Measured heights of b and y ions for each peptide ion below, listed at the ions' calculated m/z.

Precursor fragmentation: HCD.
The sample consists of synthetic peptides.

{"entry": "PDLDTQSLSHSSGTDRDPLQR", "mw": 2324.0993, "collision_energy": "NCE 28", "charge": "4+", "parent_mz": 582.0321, "data": [[175.119, 6.4, "y1"], [213.087, 63.4, "b2"], [326.171, 13.6, "b3"], [392.725, 13.3, "y6++"], [441.198, 16.7, "b4"], [456.892, 19.1, "y12+++"], [485.903, 19.1, "y13+++"], [513.314, 35.1, "y4"], [523.597, 5.4, "y14+++"], [529.273, 4.7, "y9++"], [542.246, 4.6, "b5"], [547.759, 3.8, "b10++"], [552.608, 10.7, "y15+++"], [572.789, 21.6, "y10++"], [591.275, 6.7, "b11++"], [595.294, 13.4, "y16+++"], [604.938, 20.8, "b17+++"], [616.305, 37.6, "y11++"], [628.977, 40.7, "y17+++"], [667.319, 68.2, "y18+++"], [684.834, 32.6, "y12++"], [705.014, 100.0, "y19+++"], [728.350, 54.6, "y13++"], [743.356, 98.6, "y20+++"], [757.336, 5.4, "b7"], [771.339, 3.8, "b15++"], [784.892, 17.2, "y14++"], [828.408, 26.0, "y15++"], [892.438, 8.2, "y16++"], [942.962, 4.6, "y17++"], [1000.475, 7.6, "y18++"]]}

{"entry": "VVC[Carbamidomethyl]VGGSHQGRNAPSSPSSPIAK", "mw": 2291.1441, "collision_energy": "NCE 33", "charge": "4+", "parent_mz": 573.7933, "data": [[147.113, 13.9, "y1"], [199.144, 37.1, "b2"], [214.647, 0.7, "y4++"], [218.150, 23.4, "y2"], [331.234, 1.1, "y3"], [350.205, 19.1, "y7++"], [359.175, 13.7, "b3"], [393.721, 1.8, "y8++"], [428.287, 13.0, "y4"], [485.764, 7.7, "y10++"], [502.913, 0.8, "b15+++"], [515.319, 3.9, "y5"], [545.285, 4.7, "y16+++"], [574.296, 14.6, "y17+++"], [593.303, 3.4, "y18+++"], [602.351, 7.5, "y6"], [612.310, 33.8, "y19+++"], [626.304, 1.2, "b12++"], [645.333, 32.1, "y20+++"], [661.823, 3.6, "b13++"], [684.865, 12.1, "y14++"], [698.676, 100.0, "y21+++"], [731.699, 20.3, "y22+++"], [748.894, 10.2, "y15++"], [753.865, 4.4, "b15++"], [786.436, 4.5, "y8"], [796.377, 1.2, "b8"], [797.381, 2.3, "b16++"], [817.424, 7.0, "y16++"], [845.908, 1.2, "b17++"], [860.940, 4.5, "y17++"], [873.468, 4.7, "y9"], [889.451, 6.8, "y18++"], [917.961, 49.4, "y19++"], [967.496, 8.6, "y20++"], [970.520, 10.1, "y10"], [1041.557, 1.0, "y11"]]}

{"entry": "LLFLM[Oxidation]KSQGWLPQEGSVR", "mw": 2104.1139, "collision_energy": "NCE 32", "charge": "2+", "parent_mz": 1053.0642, "data": [[175.119, 8.1, "y1"], [227.175, 22.2, "b2"], [274.187, 2.3, "y2"], [361.219, 1.3, "y3"], [374.244, 26.4, "b3"], [418.241, 17.4, "y4"], [487.328, 6.1, "b4"], [536.283, 1.3, "y9++"], [547.283, 5.6, "y5"], [634.363, 3.8, "b5"], [675.342, 3.0, "y6"], [736.386, 9.1, "y13++"], [762.458, 2.2, "b6"], [772.395, 100.0, "y7"], [809.904, 5.5, "y14++"], [849.490, 3.1, "b7"], [866.446, 3.4, "y15++"], [885.479, 24.9, "y8"], [939.980, 6.3, "y16++"], [977.549, 2.0, "b8"], [996.522, 1.9, "y17++"], [1071.558, 13.4, "y9"], [1128.580, 38.3, "y10"], [1220.650, 3.0, "b10"], [1256.638, 23.2, "y11"], [1333.734, 4.2, "b11"], [1343.670, 58.3, "y12"], [1471.765, 21.5, "y13"], [1618.801, 6.1, "y14"], [1731.885, 1.3, "y15"]]}

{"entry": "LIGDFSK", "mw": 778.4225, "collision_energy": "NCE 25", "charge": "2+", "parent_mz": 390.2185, "data": [[147.113, 3.3, "y1"], [227.175, 11.6, "b2"], [234.145, 6.2, "y2"], [284.197, 0.5, "b3"], [333.676, 2.3, "y6++"], [381.213, 9.7, "y3"], [496.240, 1.4, "y4"], [553.262, 100.0, "y5"], [666.346, 25.6, "y6"]]}

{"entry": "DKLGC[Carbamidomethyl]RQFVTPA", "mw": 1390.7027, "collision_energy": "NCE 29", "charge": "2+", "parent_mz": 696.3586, "data": [[187.108, 100.0, "y2"], [244.129, 8.5, "b2"], [288.155, 27.2, "y3"], [357.213, 5.5, "b3"], [414.235, 0.6, "b4"], [429.716, 0.7, "b7++"], [489.745, 1.9, "y8++"], [503.250, 6.3, "b8++"], [552.785, 12.9, "b9++"], [603.308, 24.6, "b10++"], [638.845, 3.6, "y11++"], [651.835, 2.6, "b11++"], [730.366, 2.4, "b6"], [818.452, 0.9, "y7"], [858.425, 1.9, "b7"], [978.483, 1.9, "y8"], [1005.493, 4.4, "b8"], [1035.504, 11.3, "y9"], [1104.562, 18.6, "b9"], [1148.588, 8.6, "y10"], [1205.609, 24.6, "b10"]]}

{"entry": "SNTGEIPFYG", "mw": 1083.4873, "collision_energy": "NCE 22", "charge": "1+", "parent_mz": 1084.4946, "data": [[202.082, 0.2, "b2"], [239.103, 1.5, "y2"], [303.130, 0.9, "b3"], [360.151, 0.4, "b4"], [386.171, 0.9, "y3"], [483.224, 100.0, "y4"], [489.194, 10.2, "b5"], [596.308, 8.9, "y5"], [602.278, 25.7, "b6"], [699.331, 1.9, "b7"], [725.350, 0.2, "y6"], [782.372, 0.5, "y7"], [846.399, 7.0, "b8"], [883.420, 2.0, "y8"], [1009.463, 15.3, "b9"]]}

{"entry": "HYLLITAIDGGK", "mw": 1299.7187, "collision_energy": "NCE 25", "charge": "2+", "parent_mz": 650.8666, "data": [[147.113, 1.7, "y1"], [261.156, 17.8, "y3"], [301.130, 78.4, "b2"], [376.183, 6.6, "y4"], [414.214, 21.8, "b3"], [489.267, 3.0, "y5"], [527.298, 16.3, "b4"], [560.304, 3.5, "y6"], [640.382, 12.6, "b5"], [661.352, 19.7, "y7"], [741.429, 1.7, "b6"], [774.436, 22.2, "y8"], [812.466, 2.0, "b7"], [887.520, 38.9, "y9"], [925.551, 5.1, "b8"], [1000.604, 100.0, "y10"], [1040.578, 9.1, "b9"], [1154.620, 1.7, "b11"], [1163.667, 43.5, "y11"]]}

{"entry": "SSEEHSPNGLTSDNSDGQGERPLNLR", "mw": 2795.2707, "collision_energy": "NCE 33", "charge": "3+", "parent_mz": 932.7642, "data": [[175.071, 3.0, "b2"], [175.119, 13.0, "y1"], [288.203, 1.8, "y2"], [304.114, 4.0, "b3"], [384.746, 5.6, "y6++"], [402.246, 2.8, "y3"], [433.157, 3.5, "b4"], [477.778, 1.4, "y8++"], [570.215, 32.9, "b5"], [570.318, 54.7, "y10++"], [612.383, 13.3, "y5"], [627.831, 1.9, "y11++"], [657.247, 38.4, "b6"], [671.347, 2.1, "y12++"], [728.369, 41.8, "y13++"], [768.484, 2.5, "y6"], [785.882, 3.3, "y14++"], [829.398, 5.3, "y15++"], [868.343, 1.6, "b8"], [879.922, 17.1, "y16++"], [925.365, 1.5, "b9"], [936.464, 3.4, "y17++"], [964.975, 10.7, "y18++"], [1021.996, 7.5, "y19++"], [1038.449, 3.2, "b10"], [1070.522, 100.0, "y20++"], [1114.039, 42.1, "y21++"], [1139.628, 11.6, "y10"], [1182.568, 7.6, "y22++"], [1247.089, 2.7, "y23++"], [1455.730, 1.8, "y13"]]}

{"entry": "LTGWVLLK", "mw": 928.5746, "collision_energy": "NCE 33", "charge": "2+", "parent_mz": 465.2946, "data": [[147.113, 19.0, "y1"], [215.139, 32.8, "b2"], [260.197, 24.1, "y2"], [272.160, 0.7, "b3"], [329.718, 1.2, "y5++"], [373.281, 37.8, "y3"], [408.753, 2.1, "y7++"], [458.240, 3.1, "b4"], [472.349, 22.9, "y4"], [557.308, 15.5, "b5"], [658.429, 11.2, "y5"], [670.392, 5.6, "b6"], [715.450, 100.0, "y6"], [816.498, 74.1, "y7"]]}

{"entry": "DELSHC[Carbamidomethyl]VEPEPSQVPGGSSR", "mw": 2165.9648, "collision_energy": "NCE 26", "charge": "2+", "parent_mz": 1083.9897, "data": [[175.119, 6.2, "y1"], [245.077, 2.4, "b2"], [358.161, 5.3, "b3"], [463.226, 4.5, "y5"], [560.279, 100.0, "y6"], [582.252, 18.0, "b5"], [599.297, 2.6, "y12++"], [659.347, 11.4, "y7"], [742.282, 22.8, "b6"], [787.406, 4.6, "y8"], [841.351, 33.3, "b7"], [861.897, 38.0, "y16++"], [905.413, 20.1, "y17++"], [953.418, 2.6, "b18++"], [961.955, 12.2, "y18++"], [970.393, 76.9, "b8"], [971.490, 42.3, "y10"], [1026.476, 20.3, "y19++"], [1100.533, 4.6, "y11"], [1196.489, 24.1, "b10"], [1197.586, 71.7, "y12"], [1326.628, 21.9, "y13"], [1425.697, 7.3, "y14"], [1607.701, 5.1, "b14"]]}

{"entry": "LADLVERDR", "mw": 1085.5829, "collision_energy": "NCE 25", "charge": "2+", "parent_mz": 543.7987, "data": [[175.119, 51.4, "y1"], [185.128, 7.3, "b2"], [290.146, 2.8, "y2"], [300.155, 12.0, "b3"], [337.683, 1.0, "y5++"], [394.225, 100.0, "y6++"], [399.229, 1.3, "b7++"], [413.239, 5.6, "b4"], [446.247, 10.0, "y3"], [451.738, 13.6, "y7++"], [487.257, 6.9, "y8++"], [512.308, 3.8, "b5"], [575.290, 9.4, "y4"], [641.350, 4.9, "b6"], [674.358, 3.4, "y5"], [797.452, 1.8, "b7"], [902.469, 1.6, "y7"], [912.479, 47.7, "b8"]]}

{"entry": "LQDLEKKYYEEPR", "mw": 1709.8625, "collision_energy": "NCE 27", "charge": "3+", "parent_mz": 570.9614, "data": [[175.119, 0.7, "y1"], [242.150, 22.9, "b2"], [272.172, 17.9, "y2"], [347.164, 0.9, "y5++"], [357.177, 7.1, "b3"], [401.214, 3.4, "y3"], [428.250, 3.0, "b7++"], [428.695, 3.1, "y6++"], [470.261, 1.0, "b4"], [492.743, 3.2, "y7++"], [509.782, 5.5, "b8++"], [530.257, 8.3, "y4"], [556.790, 10.5, "y8++"], [591.314, 2.6, "b9++"], [599.304, 1.2, "b5"], [621.312, 6.7, "y9++"], [655.835, 1.0, "b10++"], [677.854, 12.2, "y10++"], [693.320, 11.2, "y5"], [720.356, 8.0, "b11++"], [735.367, 100.0, "y11++"], [799.396, 22.6, "y12++"], [855.493, 1.8, "b7"], [856.384, 10.2, "y6"], [984.479, 3.0, "y7"], [1018.557, 0.7, "b8"]]}